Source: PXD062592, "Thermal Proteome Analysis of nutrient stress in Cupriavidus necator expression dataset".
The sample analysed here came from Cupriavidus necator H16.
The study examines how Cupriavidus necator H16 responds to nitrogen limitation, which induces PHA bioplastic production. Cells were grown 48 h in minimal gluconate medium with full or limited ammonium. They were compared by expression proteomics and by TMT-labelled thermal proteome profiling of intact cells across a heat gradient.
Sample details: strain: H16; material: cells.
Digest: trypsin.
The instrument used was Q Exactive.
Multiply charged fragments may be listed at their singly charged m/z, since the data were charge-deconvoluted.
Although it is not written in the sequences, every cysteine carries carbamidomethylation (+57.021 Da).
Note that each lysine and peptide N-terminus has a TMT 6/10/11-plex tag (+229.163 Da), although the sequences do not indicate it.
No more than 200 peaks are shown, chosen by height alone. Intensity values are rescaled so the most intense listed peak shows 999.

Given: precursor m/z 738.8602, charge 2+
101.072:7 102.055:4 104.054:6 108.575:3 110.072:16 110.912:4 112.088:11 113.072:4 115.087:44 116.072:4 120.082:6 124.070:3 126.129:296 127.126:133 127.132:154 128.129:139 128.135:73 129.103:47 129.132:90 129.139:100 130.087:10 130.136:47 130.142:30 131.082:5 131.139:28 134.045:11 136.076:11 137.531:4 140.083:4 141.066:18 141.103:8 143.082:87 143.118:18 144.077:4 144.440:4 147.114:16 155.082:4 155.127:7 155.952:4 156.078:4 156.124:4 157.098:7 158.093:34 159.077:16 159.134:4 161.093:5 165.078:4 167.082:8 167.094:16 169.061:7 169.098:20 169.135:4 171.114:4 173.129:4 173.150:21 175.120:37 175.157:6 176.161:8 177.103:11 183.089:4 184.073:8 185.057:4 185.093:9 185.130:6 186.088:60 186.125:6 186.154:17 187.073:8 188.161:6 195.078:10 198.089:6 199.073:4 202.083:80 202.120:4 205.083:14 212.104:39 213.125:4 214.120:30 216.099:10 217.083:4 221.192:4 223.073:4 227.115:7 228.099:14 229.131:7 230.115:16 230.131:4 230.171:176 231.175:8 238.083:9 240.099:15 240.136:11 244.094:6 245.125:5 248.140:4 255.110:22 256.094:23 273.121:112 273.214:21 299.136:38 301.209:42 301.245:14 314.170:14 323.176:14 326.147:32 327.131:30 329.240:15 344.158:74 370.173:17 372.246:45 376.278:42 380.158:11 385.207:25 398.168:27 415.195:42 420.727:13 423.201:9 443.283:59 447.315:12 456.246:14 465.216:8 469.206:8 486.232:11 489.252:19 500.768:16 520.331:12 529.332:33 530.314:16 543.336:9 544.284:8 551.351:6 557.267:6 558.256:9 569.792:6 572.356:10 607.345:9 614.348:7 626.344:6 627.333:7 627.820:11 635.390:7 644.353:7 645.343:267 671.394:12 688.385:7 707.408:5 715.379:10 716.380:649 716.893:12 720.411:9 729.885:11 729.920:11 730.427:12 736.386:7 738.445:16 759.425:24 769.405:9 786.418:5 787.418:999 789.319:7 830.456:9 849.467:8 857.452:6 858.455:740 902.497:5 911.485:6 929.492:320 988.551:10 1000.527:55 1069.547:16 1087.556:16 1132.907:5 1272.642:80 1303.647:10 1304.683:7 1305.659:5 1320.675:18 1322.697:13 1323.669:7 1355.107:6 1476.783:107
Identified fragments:
115.087	internal AA-CO
126.129	tag reporter
127.126	tag reporter
127.132	tag reporter
128.129	tag reporter
128.135	tag reporter
129.132	tag reporter
129.139	tag reporter
130.136	tag reporter
130.142	tag reporter
131.082	internal AS-CO
131.139	tag reporter
134.045	y1
141.066	internal AS-H2O
143.082	internal AA
158.093	internal NA-CO
159.077	internal AS
184.073	internal SN-H2O
186.088	internal NA
187.073	y2-H2O
202.083	internal SN
205.083	y2
212.104	internal AAS-H2O
214.120	internal AAA
230.115	internal AAS
230.171	intact tag
231.175	intact tag iso1
255.110	internal ASN-H2O
273.121	internal ASN
273.214	a1
301.209	b1
344.158	internal AASN
372.246	b2
443.283	b3
530.314	b4
627.333	b5-H2O
645.343	b5
688.385	a6
716.380	b6
759.425	a7
769.405	b7-H2O
787.418	b7
830.456	a8
858.455	b8
911.485	b9-H2O
929.492	b9
1000.527	b10
1069.547	b11-H2O
1087.556	b11
1272.642	b13
Candidate: AAASDAAAAASNAAD - 99%
Mods: only the fixed ones
Calculated monoisotopic mass: 1475.7055 Da
Precursor error: +0.2 ppm
Source protein: LIPOPROTEIN (H16_A3341, Q0K6G1)
Residues: 43-57
Neutral mass: 1475.706 Da
Residues the ladder does not order: N12-A13